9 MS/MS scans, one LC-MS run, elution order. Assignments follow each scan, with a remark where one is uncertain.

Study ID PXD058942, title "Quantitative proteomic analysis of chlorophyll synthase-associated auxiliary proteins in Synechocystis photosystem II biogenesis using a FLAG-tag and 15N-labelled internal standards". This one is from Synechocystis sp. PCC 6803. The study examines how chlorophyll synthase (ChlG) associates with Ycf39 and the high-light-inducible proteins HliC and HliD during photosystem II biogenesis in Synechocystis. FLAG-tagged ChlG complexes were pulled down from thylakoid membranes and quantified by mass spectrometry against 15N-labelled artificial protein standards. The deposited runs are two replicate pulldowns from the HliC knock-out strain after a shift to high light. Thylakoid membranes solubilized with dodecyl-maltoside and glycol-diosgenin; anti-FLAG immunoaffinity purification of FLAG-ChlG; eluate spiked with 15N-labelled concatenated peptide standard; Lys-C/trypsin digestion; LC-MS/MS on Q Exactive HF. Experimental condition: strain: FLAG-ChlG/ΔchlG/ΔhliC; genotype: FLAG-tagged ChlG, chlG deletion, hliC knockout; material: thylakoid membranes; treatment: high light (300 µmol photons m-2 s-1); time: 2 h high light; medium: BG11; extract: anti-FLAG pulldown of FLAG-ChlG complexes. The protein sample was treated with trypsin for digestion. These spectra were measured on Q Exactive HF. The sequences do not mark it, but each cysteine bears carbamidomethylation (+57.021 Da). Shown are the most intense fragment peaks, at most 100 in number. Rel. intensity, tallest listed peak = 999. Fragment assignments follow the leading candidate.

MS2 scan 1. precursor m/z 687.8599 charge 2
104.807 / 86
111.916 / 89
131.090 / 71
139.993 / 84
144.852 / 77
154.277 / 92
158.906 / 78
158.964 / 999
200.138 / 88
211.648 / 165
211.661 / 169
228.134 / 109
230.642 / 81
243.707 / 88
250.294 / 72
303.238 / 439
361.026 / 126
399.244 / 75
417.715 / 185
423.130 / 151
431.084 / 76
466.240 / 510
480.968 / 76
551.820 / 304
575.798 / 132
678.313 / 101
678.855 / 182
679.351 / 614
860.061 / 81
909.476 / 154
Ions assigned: 466.240 = y(4); 417.715 = y(7) 2+; 228.134 = b(2); 909.476 = b(8); 200.138 = a(2); 678.855 = precursor-H2O 2+; 679.351 = precursor-NH3 2+
Proposed peptide: QVVVDRPDYAGR, highly likely, 85%
Mods: none
Calculated mass: 1373.7052 Da
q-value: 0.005
Taxon: Synechocystis sp.

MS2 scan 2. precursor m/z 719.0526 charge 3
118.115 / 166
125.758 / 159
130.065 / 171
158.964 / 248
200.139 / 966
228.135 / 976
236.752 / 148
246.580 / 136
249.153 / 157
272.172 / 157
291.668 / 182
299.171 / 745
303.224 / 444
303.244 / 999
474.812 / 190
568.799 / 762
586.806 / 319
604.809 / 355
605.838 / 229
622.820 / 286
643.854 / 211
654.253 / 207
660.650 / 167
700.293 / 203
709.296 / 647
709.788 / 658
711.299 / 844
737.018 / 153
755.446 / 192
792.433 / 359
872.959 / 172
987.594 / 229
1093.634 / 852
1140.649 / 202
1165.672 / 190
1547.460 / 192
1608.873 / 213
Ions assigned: none made
Proposed peptide: no peptide assigned

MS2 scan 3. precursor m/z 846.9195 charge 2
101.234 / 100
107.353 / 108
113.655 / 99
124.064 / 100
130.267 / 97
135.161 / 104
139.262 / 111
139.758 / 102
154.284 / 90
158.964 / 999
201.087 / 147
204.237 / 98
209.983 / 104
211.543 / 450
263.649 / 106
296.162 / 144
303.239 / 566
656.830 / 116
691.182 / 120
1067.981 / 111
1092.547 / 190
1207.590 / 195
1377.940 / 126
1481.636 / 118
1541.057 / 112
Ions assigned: 1092.547 = y(9); 1207.590 = y(10); 201.087 = b(2); 296.162 = b(3)-H2O
Proposed peptide: EAIATDPIDQYSLEK, about even, 60%

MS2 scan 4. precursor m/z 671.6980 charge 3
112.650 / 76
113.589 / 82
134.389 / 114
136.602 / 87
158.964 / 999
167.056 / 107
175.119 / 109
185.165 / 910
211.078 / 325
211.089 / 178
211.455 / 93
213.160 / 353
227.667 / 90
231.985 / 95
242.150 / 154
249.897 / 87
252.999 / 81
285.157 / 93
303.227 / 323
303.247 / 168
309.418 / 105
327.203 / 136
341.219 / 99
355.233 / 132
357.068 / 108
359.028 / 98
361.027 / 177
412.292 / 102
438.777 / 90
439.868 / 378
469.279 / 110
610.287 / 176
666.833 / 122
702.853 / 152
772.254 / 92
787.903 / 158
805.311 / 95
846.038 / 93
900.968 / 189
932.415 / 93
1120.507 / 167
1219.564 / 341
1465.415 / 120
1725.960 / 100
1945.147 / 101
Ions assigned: 175.119 = y(1); 932.415 = y(8); 1120.507 = y(10); 1219.564 = y(11); 610.287 = y(11) 2+; 666.833 = y(12) 2+; 900.968 = y(18) 2+; 213.160 = b(2); 327.203 = b(4); 185.165 = a(2); 242.150 = internal GIA; 285.157 = internal GGIG; 341.219 = internal LGGI; 355.233 = internal IGIA
Proposed peptide: VLGGIGIAIVSTSHGIM(ox)TDR, highly likely, 90%
Mods: oxidation on M17
Calculated mass: 2012.0725 Da
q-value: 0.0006
Taxon: Synechocystis sp.

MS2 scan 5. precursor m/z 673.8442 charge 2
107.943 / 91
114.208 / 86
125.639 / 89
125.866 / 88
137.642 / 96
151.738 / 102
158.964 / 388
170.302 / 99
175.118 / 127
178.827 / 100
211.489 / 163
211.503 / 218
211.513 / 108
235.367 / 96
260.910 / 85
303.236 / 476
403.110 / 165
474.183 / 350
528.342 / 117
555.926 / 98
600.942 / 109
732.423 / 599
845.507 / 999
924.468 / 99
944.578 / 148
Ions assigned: 175.118 = y(1); 732.423 = y(6); 845.507 = y(7); 944.578 = y(8); 403.110 = b(4)
Proposed peptide: GDDDVLTITLER, highly likely, 90%
Mods: none
Calculated mass: 1345.6725 Da
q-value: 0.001
Taxon: Synechocystis sp.

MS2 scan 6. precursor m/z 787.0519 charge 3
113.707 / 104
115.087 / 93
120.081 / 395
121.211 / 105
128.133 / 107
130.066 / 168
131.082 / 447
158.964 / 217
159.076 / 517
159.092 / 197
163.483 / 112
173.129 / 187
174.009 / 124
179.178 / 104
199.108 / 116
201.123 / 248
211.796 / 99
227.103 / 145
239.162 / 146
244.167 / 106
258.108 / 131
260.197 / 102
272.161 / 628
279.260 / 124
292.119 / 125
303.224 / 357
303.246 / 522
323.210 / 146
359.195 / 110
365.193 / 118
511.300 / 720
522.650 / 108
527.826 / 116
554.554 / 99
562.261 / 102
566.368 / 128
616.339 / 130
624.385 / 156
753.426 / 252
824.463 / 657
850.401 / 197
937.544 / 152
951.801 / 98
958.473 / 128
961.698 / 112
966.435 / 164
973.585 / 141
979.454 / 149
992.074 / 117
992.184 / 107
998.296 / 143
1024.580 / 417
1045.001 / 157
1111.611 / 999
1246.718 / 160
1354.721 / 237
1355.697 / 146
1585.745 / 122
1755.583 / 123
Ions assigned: 260.197 = y(2); 511.300 = y(5); 624.385 = y(6); 753.426 = y(7); 824.463 = y(8); 937.544 = y(9); 1024.580 = y(10); 1111.611 = y(11); 1354.721 = y(13); 850.401 = y(16) 2+; 159.076 = b(2); 272.161 = b(3); 359.195 = b(4); 131.082 = a(2); 244.167 = a(3); 173.129 = internal IS-CO; 201.123 = internal IS; 365.193 = internal IGGH; 159.092 = imm(W)
Proposed peptide: SAISSTIDDDGWSSLAEIGGHIK, almost certain, 99%
Mods: none
Calculated mass: 2358.1339 Da
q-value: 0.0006
Taxon: Synechocystis sp.

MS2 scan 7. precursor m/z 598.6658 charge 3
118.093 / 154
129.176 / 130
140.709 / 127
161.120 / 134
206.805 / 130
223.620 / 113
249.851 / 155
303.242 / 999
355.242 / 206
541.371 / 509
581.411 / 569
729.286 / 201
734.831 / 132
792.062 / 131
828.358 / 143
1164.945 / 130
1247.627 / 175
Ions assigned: 541.371 = y(5); 729.286 = b(6); 828.358 = b(7)
Proposed peptide: NPEMQEVVINVPLAIK, about even, 60%

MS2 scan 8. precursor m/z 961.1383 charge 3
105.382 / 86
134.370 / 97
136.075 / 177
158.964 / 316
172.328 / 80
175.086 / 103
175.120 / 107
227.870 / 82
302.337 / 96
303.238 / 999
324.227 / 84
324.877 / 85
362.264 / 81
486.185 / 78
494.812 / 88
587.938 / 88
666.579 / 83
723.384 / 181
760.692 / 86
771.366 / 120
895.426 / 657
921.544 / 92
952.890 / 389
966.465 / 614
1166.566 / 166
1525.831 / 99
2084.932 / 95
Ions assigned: none made
Proposed peptide: no peptide assigned

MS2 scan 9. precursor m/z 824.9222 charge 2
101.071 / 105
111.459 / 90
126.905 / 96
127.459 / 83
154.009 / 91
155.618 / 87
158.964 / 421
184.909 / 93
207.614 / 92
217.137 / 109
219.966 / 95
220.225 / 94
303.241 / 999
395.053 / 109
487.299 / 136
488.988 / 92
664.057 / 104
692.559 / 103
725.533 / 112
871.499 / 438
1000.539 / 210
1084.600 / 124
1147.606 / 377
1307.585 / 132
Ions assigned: 487.299 = y(5); 871.499 = y(9); 1000.539 = y(10); 1147.606 = y(11); 217.137 = a(2); 101.071 = imm(Q)
Proposed peptide: LMQEFEAELAALGAR, highly likely, 90%
Mods: none
Calculated mass: 1647.8290 Da
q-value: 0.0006